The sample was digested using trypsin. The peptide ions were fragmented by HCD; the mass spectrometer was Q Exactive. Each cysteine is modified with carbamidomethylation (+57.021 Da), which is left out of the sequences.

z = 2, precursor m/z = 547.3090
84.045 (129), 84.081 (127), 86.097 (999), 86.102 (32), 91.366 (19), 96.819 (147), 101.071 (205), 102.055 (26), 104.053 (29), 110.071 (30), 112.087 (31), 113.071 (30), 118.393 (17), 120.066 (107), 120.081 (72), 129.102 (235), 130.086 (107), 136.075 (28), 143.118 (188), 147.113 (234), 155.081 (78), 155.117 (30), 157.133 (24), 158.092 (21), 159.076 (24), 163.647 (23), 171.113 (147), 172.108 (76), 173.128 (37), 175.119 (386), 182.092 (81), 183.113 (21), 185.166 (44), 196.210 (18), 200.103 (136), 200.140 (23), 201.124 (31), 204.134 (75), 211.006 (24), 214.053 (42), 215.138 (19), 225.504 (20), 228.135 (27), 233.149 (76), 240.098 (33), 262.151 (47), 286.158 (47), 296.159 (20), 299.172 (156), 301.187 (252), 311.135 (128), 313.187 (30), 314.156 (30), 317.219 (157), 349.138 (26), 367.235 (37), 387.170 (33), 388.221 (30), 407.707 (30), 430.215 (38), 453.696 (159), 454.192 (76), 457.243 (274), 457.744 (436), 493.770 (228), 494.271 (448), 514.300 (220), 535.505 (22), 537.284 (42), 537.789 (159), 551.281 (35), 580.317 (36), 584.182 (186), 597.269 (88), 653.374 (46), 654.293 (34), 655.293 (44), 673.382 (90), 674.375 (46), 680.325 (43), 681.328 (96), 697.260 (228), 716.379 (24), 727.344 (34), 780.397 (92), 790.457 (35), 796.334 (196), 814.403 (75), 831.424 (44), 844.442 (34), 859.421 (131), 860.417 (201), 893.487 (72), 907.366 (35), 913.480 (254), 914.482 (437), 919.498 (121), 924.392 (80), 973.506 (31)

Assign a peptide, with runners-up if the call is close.
#1 [Gln->pyro-Glu]-QQALRPIER, 95%

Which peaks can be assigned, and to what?
  84.045 a1
  86.097 immonium L/I
  101.071 immonium Q
  102.055 immonium E
  112.087 immonium R-17
  158.092 y1-17
  175.119 y1
  240.098 b2
  311.135 b3
  313.187 internal-QAL
  514.300 y4
  580.317 b5
  653.374 y5-17
  790.457 b7
  919.498 b8

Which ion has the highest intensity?
m/z 86.097 is assigned as immonium L/I, that is, the immonium ion of leucine or isoleucine.

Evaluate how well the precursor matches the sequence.
Theoretical m/z 547.3093; mass error -0.5 ppm.